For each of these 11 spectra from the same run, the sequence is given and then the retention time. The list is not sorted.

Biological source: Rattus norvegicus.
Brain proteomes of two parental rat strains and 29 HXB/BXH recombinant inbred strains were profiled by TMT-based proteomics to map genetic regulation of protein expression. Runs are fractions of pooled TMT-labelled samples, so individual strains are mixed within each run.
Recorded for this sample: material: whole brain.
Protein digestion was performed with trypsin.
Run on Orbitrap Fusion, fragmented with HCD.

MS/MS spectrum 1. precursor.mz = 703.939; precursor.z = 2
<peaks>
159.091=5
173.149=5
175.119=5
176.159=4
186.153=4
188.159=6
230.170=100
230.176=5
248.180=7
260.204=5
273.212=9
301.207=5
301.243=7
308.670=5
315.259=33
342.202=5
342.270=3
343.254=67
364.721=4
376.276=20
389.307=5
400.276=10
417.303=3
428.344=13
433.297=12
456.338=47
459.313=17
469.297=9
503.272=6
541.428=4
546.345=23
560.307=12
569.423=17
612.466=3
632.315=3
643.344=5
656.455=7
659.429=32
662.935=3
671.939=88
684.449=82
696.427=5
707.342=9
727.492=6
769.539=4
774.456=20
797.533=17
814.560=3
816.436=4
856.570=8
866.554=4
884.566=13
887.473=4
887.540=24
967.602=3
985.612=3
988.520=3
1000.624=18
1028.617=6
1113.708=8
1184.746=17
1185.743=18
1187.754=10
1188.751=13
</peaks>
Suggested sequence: [TMT6plex]-LILDLSM[Oxidation]K[TMT6plex]
Posterior probability: 0.99
Fragment ions: 376.276 = y1, 343.254 = b1, 456.338 = b2, 569.423 = b3, 684.449 = b4, 797.533 = b5, 884.566 = b6, 459.313 = y2-64, 546.345 = y3-64, 659.429 = y4-64, 774.456 = y5-64, 887.540 = y6-64, 1000.624 = y7-64, 866.554 = b6-18, 967.602 = b7-64, 315.259 = a1, 428.344 = a2, 541.428 = a3, 656.455 = a4, 769.539 = a5, 856.570 = a6, 671.939 = precursor-64(2+), 342.202 = internal ILD, 230.170 = whole tag
Probable second peptide in the scan: [TMT6plex]-AVC[Carbamidomethyl]M[Oxidation]LSNTTAIAEAWAR/3 at m/z 704.02, with 175.119 = y1, 400.276 = b2, 503.272 = y4, 560.307 = b3, 632.315 = y5, 707.342 = b4, 816.436 = y7, 887.473 = y8, 988.520 = y9
Retention time: 47.2 min

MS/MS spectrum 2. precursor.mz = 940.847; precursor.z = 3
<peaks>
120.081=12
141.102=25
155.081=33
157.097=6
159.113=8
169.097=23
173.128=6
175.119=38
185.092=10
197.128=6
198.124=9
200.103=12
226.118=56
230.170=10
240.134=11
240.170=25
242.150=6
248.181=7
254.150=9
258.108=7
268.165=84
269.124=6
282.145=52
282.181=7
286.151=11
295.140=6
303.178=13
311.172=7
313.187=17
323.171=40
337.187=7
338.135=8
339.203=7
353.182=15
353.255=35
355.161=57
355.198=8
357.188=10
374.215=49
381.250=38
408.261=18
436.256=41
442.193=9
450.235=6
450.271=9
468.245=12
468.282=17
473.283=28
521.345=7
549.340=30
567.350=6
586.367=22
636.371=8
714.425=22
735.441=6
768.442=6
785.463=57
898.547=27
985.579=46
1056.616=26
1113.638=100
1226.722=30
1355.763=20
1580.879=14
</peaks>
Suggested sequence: [Acetyl]-AAPAPGLISVFSSPQELGASLAQLVAQR
Posterior probability: 0.99
Fragment ions: 175.119 = y1, 303.178 = y2, 374.215 = y3, 473.283 = y4, 586.367 = y5, 714.425 = y6, 785.463 = y7, 898.547 = y8, 985.579 = y9, 1056.616 = y10, 1113.638 = y11, 1226.722 = y12, 1355.763 = y13, 1580.879 = y15, 185.092 = b2, 282.145 = b3, 353.182 = b4, 450.235 = b5, 286.151 = y2-17, 357.188 = y3-17, 768.442 = y7-17, 157.097 = a2, 254.150 = a3, 141.102 = internal AP-28, 155.081 = internal PG, 169.097 = internal AP, 198.124 = internal PQ-28, 200.103 = internal AQ, 226.118 = internal PQ, 240.134 = internal APA, 242.150 = internal QL, 258.108 = internal QE, 268.165 = internal PGL, 313.187 = internal LAQ, 323.171 = internal PAPG, 337.187 = internal APAP, 339.203 = internal APGL, 355.161 = internal PQE, 381.250 = internal PGLI, 436.256 = internal PAPGL, 442.193 = internal SPQE, 468.245 = internal PQEL, 468.282 = internal PGLIS, 549.340 = internal PAPGLI, 567.350 = internal PGLISV, 120.081 = imm. F
Retention time: 66.6 min

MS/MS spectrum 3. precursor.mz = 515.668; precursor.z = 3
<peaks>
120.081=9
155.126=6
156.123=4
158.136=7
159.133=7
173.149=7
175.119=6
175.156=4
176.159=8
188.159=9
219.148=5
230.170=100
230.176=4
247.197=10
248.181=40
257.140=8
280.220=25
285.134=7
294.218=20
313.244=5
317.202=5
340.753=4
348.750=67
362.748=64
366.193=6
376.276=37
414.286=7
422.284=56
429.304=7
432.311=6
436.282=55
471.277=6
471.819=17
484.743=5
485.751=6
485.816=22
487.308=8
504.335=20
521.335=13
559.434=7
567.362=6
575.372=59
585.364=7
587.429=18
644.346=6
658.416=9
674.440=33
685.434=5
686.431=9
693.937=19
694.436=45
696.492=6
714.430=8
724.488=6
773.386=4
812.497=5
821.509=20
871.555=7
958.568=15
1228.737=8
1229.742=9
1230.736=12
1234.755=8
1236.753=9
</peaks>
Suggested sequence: [TMT6plex]-K[TMT6plex]HFVAQK[TMT6plex]
Posterior probability: 0.99
Fragment ions: 376.276 = y1, 504.335 = y2, 575.372 = y3, 674.440 = y4, 821.509 = y5, 958.568 = y6, 587.429 = b1, 294.218 = b1(2+), 724.488 = b2, 362.748 = b2(2+), 871.555 = b3, 436.282 = b3(2+), 485.816 = b4(2+), 521.335 = b5(2+), 585.364 = b6(2+), 487.308 = y2-17, 471.277 = y6-17(2+), 559.434 = a1, 696.492 = a2, 257.140 = internal HF-28, 285.134 = internal HF, 120.081 = imm. F, 230.170 = whole tag
Retention time: 14.8 min

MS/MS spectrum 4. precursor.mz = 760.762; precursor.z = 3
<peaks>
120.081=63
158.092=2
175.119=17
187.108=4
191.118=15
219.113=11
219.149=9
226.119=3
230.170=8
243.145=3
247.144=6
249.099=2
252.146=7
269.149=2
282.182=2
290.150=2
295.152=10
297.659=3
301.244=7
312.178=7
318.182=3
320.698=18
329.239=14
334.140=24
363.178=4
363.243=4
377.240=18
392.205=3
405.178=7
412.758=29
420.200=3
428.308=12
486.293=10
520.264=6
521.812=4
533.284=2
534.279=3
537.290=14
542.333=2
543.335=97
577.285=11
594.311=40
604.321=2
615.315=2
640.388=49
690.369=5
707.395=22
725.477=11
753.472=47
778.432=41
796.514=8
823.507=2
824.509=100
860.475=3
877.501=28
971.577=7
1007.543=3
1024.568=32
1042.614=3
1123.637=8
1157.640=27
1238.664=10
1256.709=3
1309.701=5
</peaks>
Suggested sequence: [TMT6plex]-VVDPLAFADVFVALGPQHR
Posterior probability: 0.99
Fragment ions: 175.119 = y1, 312.178 = y2, 537.290 = y4, 269.149 = y4(2+), 594.311 = y5, 297.659 = y5(2+), 707.395 = y6, 778.432 = y7, 877.501 = y8, 1024.568 = y9, 1123.637 = y10, 1238.664 = y11, 1309.701 = y12, 329.239 = b1, 428.308 = b2, 543.335 = b3, 640.388 = b4, 753.472 = b5, 824.509 = b6, 971.577 = b7, 1042.614 = b8, 1157.640 = b9, 1256.709 = b10, 158.092 = y1-17, 295.152 = y2-17, 520.264 = y4-17, 577.285 = y5-17, 690.369 = y6-17, 860.475 = y8-17, 1007.543 = y9-17, 301.244 = a1, 725.477 = a5, 796.514 = a6, 191.118 = internal AF-28, 219.113 = internal AF, 219.149 = internal VF-28, 226.119 = internal PQ, 247.144 = internal VF, 282.182 = internal PLA, 290.150 = internal AFA, 318.182 = internal FVA, 334.140 = internal FAD, 363.178 = internal PQH, 405.178 = internal AFAD, 420.200 = internal GPQH, 615.315 = internal PLAFAD, 120.081 = imm. F, 230.170 = whole tag
Retention time: 64.0 min

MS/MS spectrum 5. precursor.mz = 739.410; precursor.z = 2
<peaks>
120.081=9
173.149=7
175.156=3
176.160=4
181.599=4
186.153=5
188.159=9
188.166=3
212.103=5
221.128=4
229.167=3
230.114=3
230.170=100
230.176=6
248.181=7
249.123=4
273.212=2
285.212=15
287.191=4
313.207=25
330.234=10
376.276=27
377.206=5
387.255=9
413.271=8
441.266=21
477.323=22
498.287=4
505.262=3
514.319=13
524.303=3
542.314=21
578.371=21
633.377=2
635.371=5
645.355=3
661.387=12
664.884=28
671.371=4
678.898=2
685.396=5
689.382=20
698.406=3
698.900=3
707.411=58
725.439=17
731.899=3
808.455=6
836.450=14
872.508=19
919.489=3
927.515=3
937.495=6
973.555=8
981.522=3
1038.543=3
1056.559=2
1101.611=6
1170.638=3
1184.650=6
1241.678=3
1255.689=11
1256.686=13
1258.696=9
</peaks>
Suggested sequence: [TMT6plex]-M[Oxidation]QTFFTTK[TMT6plex]
Posterior probability: 0.99
Fragment ions: 376.276 = y1, 477.323 = y2, 578.371 = y3, 725.439 = y4, 872.508 = y5, 973.555 = y6, 1101.611 = y7, 377.206 = b1, 505.262 = b2, 441.266 = b2-64, 542.314 = b3-64, 689.382 = b4-64, 836.450 = b5-64, 937.495 = b6-64, 1038.543 = b7-64, 707.411 = precursor-64(2+), 120.081 = imm. F, 230.170 = whole tag
Retention time: 31.3 min

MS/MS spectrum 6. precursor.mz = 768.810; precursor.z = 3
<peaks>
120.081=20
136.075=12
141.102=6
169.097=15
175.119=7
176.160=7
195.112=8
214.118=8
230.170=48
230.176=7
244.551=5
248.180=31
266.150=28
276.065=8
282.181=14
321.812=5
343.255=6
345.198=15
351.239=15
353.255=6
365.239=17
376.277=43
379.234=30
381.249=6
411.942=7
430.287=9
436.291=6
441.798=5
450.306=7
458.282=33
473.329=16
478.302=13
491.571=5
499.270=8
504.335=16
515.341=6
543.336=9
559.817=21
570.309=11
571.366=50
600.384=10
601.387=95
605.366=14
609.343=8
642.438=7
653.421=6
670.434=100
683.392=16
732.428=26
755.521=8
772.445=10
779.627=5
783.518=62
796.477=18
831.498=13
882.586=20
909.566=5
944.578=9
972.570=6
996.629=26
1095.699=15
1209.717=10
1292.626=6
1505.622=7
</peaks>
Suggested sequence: [TMT6plex]-DIIVIVNVPPAIVMPQK[TMT6plex]
Posterior probability: 0.99
Fragment ions: 376.277 = y1, 504.335 = y2, 601.387 = y3, 732.428 = y4, 831.498 = y5, 944.578 = y6, 1209.717 = y9, 605.366 = y9(2+), 345.198 = b1, 458.282 = b2, 571.366 = b3, 670.434 = b4, 783.518 = b5, 882.586 = b6, 996.629 = b7, 1095.699 = b8, 430.287 = a2, 642.438 = a4, 755.521 = a5, 141.102 = internal PA-28, 169.097 = internal PA, 195.112 = internal PP, 214.118 = internal VN, 266.150 = internal PPA, 282.181 = internal PAI, 379.234 = internal PPAI, 381.249 = internal PAIV, 478.302 = internal PPAIV, 609.343 = internal PPAIVM, 230.170 = whole tag
Retention time: 61.3 min

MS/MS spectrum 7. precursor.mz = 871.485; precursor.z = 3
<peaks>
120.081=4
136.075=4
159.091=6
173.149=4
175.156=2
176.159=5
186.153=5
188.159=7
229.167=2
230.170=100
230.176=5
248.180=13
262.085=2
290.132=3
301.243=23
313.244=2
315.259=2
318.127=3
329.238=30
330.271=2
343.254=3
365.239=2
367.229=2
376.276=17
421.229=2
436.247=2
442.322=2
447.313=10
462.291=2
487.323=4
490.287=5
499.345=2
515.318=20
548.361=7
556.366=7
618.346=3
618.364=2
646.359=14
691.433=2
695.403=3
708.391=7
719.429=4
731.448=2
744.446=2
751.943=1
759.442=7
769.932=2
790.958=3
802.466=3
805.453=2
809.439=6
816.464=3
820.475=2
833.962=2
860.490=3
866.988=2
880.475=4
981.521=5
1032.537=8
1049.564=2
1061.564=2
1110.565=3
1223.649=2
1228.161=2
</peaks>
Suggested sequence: [TMT6plex]-VWMLTGDK[TMT6plex]LETATC[Carbamidomethyl]TAK[TMT6plex]
Posterior probability: 0.99
Fragment ions: 376.276 = y1, 447.313 = y2, 548.361 = y3, 708.391 = y4, 809.439 = y5, 880.475 = y6, 981.521 = y7, 1110.565 = y8, 1223.649 = y9, 790.958 = y10(2+), 1049.564 = y15(2+), 329.238 = b1, 515.318 = b2, 646.359 = b3, 759.442 = b4, 860.490 = b5, 1032.537 = b7, 695.403 = b8(2+), 751.943 = b9(2+), 816.464 = b10(2+), 866.988 = b11(2+), 301.243 = a1, 487.323 = a2, 618.364 = a3, 731.448 = a4, 262.085 = internal TC[Carbamidomethyl], 290.132 = internal WM-28, 318.127 = internal WM, 159.091 = imm. W, 230.170 = whole tag
Retention time: 47.1 min

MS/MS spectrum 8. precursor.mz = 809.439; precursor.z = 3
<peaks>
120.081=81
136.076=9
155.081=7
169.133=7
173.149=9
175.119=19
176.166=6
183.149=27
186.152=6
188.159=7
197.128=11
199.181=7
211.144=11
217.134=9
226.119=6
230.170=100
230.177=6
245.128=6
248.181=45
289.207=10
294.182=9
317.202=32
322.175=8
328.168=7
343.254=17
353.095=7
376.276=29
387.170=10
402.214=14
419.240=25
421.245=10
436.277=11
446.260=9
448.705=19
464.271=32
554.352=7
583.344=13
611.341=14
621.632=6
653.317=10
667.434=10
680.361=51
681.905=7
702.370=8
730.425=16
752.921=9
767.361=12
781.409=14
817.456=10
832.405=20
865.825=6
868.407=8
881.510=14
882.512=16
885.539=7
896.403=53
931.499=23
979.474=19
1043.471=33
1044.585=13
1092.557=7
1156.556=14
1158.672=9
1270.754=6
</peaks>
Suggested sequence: [TMT6plex]-M[Oxidation]FENEFLLLLNSPTIPFR
Posterior probability: 0.99
Fragment ions: 175.119 = y1, 419.240 = y3, 730.425 = y6, 817.456 = y7, 931.499 = y8, 1044.585 = y9, 1270.754 = y11, 653.317 = b3, 767.361 = b4, 896.403 = b5, 1043.471 = b6, 1156.556 = b7, 402.214 = y3-17, 832.405 = b5-64, 979.474 = b6-64, 1092.557 = b7-64, 868.407 = a5, 120.081 = imm. F, 230.170 = whole tag
Retention time: 64.9 min

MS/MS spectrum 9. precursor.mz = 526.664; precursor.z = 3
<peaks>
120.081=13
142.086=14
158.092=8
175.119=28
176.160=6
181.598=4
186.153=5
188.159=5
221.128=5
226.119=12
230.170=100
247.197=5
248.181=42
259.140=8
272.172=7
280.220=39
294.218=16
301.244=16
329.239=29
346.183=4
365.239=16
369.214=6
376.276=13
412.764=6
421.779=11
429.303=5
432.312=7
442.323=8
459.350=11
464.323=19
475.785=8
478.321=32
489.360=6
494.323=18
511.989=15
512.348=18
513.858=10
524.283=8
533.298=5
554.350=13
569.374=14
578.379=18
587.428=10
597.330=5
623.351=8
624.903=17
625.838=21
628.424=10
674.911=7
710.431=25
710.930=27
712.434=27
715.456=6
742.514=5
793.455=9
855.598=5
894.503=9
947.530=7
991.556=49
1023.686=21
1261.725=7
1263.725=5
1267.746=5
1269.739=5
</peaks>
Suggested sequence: [TMT6plex]-K[TMT6plex]PTGLVTFTR
Posterior probability: 0.99
Fragment ions: 175.119 = y1, 524.283 = y4, 623.351 = y5, 793.455 = y7, 894.503 = y8, 991.556 = y9, 587.428 = b1, 294.218 = b1(2+), 421.779 = b4(2+), 478.321 = b5(2+), 578.379 = b7(2+), 158.092 = y1-17, 259.140 = y2-17, 569.374 = b7-18(2+), 369.214 = internal PTGL, 120.081 = imm. F, 230.170 = whole tag
Retention time: 29.0 min

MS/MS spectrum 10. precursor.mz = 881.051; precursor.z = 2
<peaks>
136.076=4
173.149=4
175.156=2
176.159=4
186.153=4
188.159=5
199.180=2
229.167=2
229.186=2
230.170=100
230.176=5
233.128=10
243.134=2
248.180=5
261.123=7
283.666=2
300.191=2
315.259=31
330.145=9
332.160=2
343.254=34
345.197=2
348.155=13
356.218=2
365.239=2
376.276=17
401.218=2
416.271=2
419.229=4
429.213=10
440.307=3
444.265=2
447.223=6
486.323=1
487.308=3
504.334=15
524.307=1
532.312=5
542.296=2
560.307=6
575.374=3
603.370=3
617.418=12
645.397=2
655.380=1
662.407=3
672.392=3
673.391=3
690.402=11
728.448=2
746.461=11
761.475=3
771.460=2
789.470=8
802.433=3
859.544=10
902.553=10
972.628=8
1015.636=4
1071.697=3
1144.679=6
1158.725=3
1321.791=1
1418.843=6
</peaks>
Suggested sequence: [TMT6plex]-LPYSVLLEIQK[TMT6plex]
Posterior probability: 0.99
Fragment ions: 376.276 = y1, 504.334 = y2, 617.418 = y3, 746.461 = y4, 859.544 = y5, 972.628 = y6, 1071.697 = y7, 1158.725 = y8, 1321.791 = y9, 1418.843 = y10, 343.254 = b1, 440.307 = b2, 603.370 = b3, 690.402 = b4, 789.470 = b5, 902.553 = b6, 1015.636 = b7, 1144.679 = b8, 486.323 = y2-18, 487.308 = y2-17, 728.448 = y4-18, 672.392 = b4-18, 771.460 = b5-18, 315.259 = a1, 575.374 = a3, 662.407 = a4, 761.475 = a5, 233.128 = internal PY-28, 243.134 = internal LE, 261.123 = internal PY, 300.191 = internal SVL, 330.145 = internal PYS-18, 348.155 = internal PYS, 356.218 = internal LLE, 447.223 = internal PYSV, 560.307 = internal PYSVL, 673.391 = internal PYSVLL, 136.076 = imm. Y, 230.170 = whole tag
Retention time: 57.4 min

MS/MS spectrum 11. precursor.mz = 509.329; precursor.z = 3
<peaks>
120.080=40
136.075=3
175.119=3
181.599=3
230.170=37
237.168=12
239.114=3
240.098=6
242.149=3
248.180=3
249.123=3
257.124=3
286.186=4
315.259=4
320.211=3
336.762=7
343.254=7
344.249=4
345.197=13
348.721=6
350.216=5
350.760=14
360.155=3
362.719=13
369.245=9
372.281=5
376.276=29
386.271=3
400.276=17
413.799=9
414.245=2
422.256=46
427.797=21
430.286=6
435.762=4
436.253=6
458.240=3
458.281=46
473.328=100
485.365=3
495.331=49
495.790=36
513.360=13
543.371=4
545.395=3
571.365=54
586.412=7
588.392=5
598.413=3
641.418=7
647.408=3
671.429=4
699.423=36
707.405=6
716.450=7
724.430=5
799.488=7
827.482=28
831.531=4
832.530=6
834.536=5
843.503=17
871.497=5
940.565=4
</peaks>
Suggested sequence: [TMT6plex]-DLLQQLLPK[TMT6plex]
Posterior probability: 0.99
Fragment ions: 376.276 = y1, 473.328 = y2, 237.168 = y2(2+), 586.412 = y3, 345.197 = b1, 458.281 = b2, 571.365 = b3, 699.423 = b4, 827.482 = b5, 940.565 = b6, 430.286 = a2, 543.371 = a3, 671.429 = a4, 799.488 = a5, 242.149 = internal LQ, 257.124 = internal QQ, 230.170 = whole tag
Retention time: 54.8 min